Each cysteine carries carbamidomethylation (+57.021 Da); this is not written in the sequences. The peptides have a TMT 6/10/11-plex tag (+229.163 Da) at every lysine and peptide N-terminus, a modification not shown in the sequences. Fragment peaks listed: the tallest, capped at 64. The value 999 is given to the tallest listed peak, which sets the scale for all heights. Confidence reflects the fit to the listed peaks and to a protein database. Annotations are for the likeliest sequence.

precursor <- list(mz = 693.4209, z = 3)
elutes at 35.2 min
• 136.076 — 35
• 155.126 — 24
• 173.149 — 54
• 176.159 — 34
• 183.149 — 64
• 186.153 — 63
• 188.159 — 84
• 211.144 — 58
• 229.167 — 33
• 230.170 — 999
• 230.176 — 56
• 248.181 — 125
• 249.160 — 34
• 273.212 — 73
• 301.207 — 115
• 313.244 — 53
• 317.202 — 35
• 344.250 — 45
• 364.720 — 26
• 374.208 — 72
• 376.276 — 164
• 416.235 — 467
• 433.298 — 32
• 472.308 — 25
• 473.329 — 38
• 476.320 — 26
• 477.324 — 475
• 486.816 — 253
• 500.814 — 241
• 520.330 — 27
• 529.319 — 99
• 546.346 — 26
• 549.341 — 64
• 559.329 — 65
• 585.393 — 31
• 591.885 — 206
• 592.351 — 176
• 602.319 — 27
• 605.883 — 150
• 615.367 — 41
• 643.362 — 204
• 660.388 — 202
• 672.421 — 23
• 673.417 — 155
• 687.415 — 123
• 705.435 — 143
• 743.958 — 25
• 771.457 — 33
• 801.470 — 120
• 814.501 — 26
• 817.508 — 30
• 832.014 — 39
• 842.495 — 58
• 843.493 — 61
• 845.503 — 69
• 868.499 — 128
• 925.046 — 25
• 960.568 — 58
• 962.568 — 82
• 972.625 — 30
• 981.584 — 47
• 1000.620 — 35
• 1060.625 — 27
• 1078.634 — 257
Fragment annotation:
230.17,whole tag
477.32,y(2)
416.24,b(2)
1078.63,y(7)
500.81,b(5)^2+
643.36,b(4)
592.35,y(3)
376.28,y(1)
605.88,b(7)^2+
705.44,y(4)
868.50,y(5)
687.42,b(8)^2+
801.47,b(10)^2+
301.21,b(1)
529.32,b(3)
273.21,a(1)
374.21,int PLY
183.15,int PL-CO
549.34,b(6)^2+
211.14,int PL
981.58,y(6)
615.37,a(4)
832.01,y(10)^2+
136.08,immonium Y
1000.62,b(5)
585.39,int LNK
972.63,a(5)
1060.63,y(7)-H2O
602.32,int PLYID
472.31,int NK
743.96,b(9)^2+
Hits: {"ADLNKPLYIDTK": "confident"}
Modifications: only the fixed ones
Molecular formula: C87[13C]12H163N18[15N]3O26
Error: +0.8 ppm
Share of listed intensity explained: 68%
Bond coverage: 11 of 11
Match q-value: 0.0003
Observed mass: 2077.241 Da
Order not fixed by the main ion series: none

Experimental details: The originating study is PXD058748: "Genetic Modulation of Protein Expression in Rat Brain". The sample was obtained from Rattus norvegicus. Sample conditions: material: whole brain. The proteins underwent trypsin digestion. Acquired on Orbitrap Fusion with HCD.